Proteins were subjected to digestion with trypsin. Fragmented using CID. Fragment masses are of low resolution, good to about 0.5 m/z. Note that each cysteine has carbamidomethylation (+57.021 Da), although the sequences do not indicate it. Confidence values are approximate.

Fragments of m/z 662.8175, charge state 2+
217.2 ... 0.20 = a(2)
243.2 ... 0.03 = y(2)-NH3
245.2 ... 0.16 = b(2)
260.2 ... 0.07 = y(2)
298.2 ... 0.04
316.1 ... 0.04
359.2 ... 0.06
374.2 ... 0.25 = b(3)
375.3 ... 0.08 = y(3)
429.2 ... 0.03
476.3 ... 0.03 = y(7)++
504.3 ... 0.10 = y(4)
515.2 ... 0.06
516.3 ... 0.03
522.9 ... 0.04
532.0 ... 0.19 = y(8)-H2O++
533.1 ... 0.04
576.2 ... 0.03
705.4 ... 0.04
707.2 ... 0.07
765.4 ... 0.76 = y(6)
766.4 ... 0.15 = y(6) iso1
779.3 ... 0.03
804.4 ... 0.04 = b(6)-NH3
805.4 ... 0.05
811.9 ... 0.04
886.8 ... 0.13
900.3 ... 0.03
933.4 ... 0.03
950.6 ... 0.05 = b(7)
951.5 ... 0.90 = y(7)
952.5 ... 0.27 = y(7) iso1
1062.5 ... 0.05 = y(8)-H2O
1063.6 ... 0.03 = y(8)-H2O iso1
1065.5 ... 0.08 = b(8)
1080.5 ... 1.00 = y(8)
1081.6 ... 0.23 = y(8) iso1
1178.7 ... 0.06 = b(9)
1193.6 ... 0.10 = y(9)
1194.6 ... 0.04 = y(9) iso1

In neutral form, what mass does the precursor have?
Neutral mass: 1323.620 Da; formula: (m/z − 1.00728) × 2.

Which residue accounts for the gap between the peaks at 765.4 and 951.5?
The interval measures 186.1 and matches tryptophan (W), residue mass 186.1.

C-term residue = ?
It is lysine (K).

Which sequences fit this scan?
MLEWFNEDLK, secure, 99%

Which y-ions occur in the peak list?
y2, y3, y4, y6, y7, y8 and y9.

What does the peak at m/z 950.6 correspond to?
The ion observed at m/z 950.6 is b(7). It represents the first 7 residues (MLEWFNE), charge 1+.